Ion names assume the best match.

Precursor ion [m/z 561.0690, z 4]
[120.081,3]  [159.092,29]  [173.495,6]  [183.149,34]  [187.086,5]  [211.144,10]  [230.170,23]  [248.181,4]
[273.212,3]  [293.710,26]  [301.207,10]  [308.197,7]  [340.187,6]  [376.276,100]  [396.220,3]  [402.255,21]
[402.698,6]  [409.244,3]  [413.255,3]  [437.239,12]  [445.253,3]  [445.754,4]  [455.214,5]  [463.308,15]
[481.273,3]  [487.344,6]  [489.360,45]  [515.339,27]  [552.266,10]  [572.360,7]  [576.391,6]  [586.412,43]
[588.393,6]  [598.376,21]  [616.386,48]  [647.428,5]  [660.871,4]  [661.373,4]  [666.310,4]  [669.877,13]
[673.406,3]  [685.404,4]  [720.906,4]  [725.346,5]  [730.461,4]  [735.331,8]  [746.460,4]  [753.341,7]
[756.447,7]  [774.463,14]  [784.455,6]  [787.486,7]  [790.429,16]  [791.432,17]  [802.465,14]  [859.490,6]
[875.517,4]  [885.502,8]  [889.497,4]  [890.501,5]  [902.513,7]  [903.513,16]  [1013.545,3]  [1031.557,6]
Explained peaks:
376.276: y1 +K[TMT6plex]
489.360: y2 +I
586.412: y3 +P
293.710: y3++
730.461: y5 +GS
787.486: y6 +G
902.513: y7 +D
1031.557: y8 +E
669.877: y11++ +PPL
301.207: b1 +[TMT6plex]-A
402.255: b2 +T
515.339: b3 +L
616.386: b4 +T
802.465: b5 +W
903.513: b6 +T
1013.545: y8-H2O
660.871: y11-H2O++
598.376: b4-H2O
784.455: b5-H2O
885.502: b6-H2O
273.212: a1
487.344: a3
588.393: a4
875.517: a6
183.149: int PL-CO
211.144: int PL
308.197: int PPL
340.187: int PLE
409.244: int TPPL
437.239: int PPLE
455.214: int PLED
552.266: int PPLED
159.092: imm(W)
230.170: intact tag
661.373: y11-H2O++ isotope
Likeliest peptide: [TMT6plex]-ATLTWTPPLEDGGSPIK[TMT6plex]
How sure: firm, 99%
Mods: a TMT 6/10/11-plex tag on the N-terminus and a TMT 6/10/11-plex tag on K17
Theoretical neutral mass: 2240.2458 Da
Mass error: +0.5 ppm
Intensity explained: 76%
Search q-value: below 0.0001
Observed mass: 2240.247 Da
Likely interfering peptide: [TMT6plex]-DFLAGGVAAAISK[TMT6plex]/3 at m/z 560.00, with y2 463.308, y3 576.391, y4 647.428, b6 790.429, b7 889.497

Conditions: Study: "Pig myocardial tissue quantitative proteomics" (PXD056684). Sampled organism(s): Sus scrofa domesticus. Sample details: strain: Large White; material: myocardial tissue. Digestion of the proteins employed trypsin. MS/MS on Orbitrap Fusion, fragmentation by HCD.